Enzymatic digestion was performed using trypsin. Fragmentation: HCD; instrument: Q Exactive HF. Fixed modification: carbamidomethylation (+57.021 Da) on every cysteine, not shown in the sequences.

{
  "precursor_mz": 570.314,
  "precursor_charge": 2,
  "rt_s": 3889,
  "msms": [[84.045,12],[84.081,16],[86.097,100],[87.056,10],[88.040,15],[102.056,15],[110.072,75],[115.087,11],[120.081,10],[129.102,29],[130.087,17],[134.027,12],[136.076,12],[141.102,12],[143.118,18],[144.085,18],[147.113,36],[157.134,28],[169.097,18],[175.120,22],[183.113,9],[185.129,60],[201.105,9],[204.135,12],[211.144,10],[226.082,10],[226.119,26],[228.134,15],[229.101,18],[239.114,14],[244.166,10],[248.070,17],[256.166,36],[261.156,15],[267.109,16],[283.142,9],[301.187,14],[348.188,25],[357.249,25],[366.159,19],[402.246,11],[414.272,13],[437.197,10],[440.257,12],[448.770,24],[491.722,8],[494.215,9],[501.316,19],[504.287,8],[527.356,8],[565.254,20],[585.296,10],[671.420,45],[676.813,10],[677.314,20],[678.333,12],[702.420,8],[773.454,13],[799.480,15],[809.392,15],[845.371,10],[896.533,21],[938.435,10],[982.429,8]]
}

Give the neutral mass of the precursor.
1138.613 Da, where the mass equals 2 times (m/z − 1.00728).

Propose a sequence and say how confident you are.
ENPQGIVLNR - firm, 99%

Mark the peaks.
[(84.045, "Imm-E-H2O"), (86.097, "Imm-L/I"), (87.056, "Imm-N"), (102.056, "a1+"), (175.120, "y1+"), (226.082, "b2-H2O+"), (283.142, "int(PQG)"), (402.246, "y3+"), (440.257, "y8-NH3++"), (448.770, "y8++"), (501.316, "y4+"), (671.420, "y6+"), (799.480, "y7+"), (896.533, "y8+")]

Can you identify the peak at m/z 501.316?
The ion y4+ gives the peak at m/z 501.316; it corresponds to the last 4 residues (VLNR), charge 1+.